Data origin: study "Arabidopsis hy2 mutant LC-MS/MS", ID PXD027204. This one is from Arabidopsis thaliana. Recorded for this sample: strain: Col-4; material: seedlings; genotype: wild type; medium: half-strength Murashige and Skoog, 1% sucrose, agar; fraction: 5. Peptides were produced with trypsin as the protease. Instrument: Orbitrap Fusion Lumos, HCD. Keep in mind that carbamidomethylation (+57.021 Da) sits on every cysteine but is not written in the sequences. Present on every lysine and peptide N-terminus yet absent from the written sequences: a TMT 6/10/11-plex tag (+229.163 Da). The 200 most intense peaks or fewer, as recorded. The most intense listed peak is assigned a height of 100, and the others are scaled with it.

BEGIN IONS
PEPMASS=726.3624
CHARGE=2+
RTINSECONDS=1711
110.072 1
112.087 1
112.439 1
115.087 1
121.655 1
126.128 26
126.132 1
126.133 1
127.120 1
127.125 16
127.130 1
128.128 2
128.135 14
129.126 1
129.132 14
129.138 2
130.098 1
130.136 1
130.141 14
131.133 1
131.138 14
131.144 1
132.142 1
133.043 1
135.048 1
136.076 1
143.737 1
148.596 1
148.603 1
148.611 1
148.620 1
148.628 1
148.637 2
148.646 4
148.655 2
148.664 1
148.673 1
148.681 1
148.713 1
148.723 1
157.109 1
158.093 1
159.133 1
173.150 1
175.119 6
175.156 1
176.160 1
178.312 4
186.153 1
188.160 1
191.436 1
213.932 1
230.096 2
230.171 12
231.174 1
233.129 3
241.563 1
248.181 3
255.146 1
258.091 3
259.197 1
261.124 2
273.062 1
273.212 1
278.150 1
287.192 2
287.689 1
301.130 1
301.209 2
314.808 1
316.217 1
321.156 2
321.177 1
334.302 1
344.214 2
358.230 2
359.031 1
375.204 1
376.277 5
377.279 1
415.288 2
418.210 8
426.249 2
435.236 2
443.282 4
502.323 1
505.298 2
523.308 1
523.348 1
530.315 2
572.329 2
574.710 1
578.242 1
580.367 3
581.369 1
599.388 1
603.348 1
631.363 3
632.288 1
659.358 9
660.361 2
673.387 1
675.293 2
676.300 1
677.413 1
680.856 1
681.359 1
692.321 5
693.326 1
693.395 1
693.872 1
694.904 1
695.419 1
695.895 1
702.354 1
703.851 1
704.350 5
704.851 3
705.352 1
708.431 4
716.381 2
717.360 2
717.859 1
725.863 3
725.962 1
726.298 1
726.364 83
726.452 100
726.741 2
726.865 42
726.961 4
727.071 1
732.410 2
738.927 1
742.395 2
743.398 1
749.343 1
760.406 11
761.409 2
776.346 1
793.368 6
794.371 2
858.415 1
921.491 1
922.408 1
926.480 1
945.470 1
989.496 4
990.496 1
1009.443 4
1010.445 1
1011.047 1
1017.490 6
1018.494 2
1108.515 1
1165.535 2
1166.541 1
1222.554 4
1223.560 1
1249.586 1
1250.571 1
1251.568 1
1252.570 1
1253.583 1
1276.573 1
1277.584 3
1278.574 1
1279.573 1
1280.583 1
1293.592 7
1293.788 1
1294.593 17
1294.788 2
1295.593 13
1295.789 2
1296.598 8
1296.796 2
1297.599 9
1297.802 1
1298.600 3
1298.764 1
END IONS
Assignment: GGVSETPCPYR
Conf.: 0.99
Mods: only the fixed ones
Molecular formula: C59[13C]4H99N16[15N]O20S
Share of listed intensity explained: 55%
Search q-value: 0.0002
Precursor neutral mass: 1450.710 Da
Stretches of unproven order: P7-C8, P9-Y10
Interpreted peaks: 726.364 -> precursor^2, 726.865 -> precursor^2 isotope, 126.128 -> reporter ion, 127.125 -> reporter ion, 131.138 -> reporter ion, 129.132 -> reporter ion, 128.135 -> reporter ion, 130.141 -> reporter ion, 230.171 -> tag ion, 760.406 -> b6, 659.358 -> b5, 418.210 -> y3-NH3, 1017.490 -> b8, 793.368 -> y6, 175.119 -> y1, 692.321 -> y5, 989.496 -> a8, 1009.443 -> y8, 443.282 -> b3, 631.363 -> a5, 344.214 -> b2, 415.288 -> a3, 435.236 -> y3, 675.293 -> y5-NH3, 761.409 -> b6 isotope, 742.395 -> b6-H2O, 732.410 -> a6, 530.315 -> b4, 717.360 -> precursor-H2O^2, 128.128 -> reporter ion, 287.192 -> b1, 321.156 -> y2-NH3, 1165.535 -> y10, 1018.494 -> b8 isotope, 794.371 -> y6 isotope, 129.138 -> reporter ion, 660.361 -> b5 isotope, 1108.515 -> y9, 717.859 -> precursor-H2O^2 isotope, 112.087 -> Imm-R-NH3, 1166.541 -> y10 isotope, 990.496 -> a8 isotope, 1010.445 -> y8 isotope, 158.093 -> y1-NH3, 130.136 -> reporter ion, 676.300 -> y5-NH3 isotope, 126.133 -> reporter ion, 922.408 -> y7, 129.126 -> reporter ion, 127.130 -> reporter ion, 743.398 -> b6-H2O isotope, 127.120 -> reporter ion, 502.323 -> a4, 259.197 -> a1, 578.242 -> y4-NH3, 693.326 -> y5 isotope, 133.043 -> Imm-C(cam), 316.217 -> a2, 131.133 -> reporter ion, 231.174 -> tag ion isotope, 776.346 -> y6-NH3, 157.109 -> y1-H2O, 131.144 -> reporter ion, 126.132 -> reporter ion, 136.076 -> Imm-Y, 132.142 -> reporter ion isotope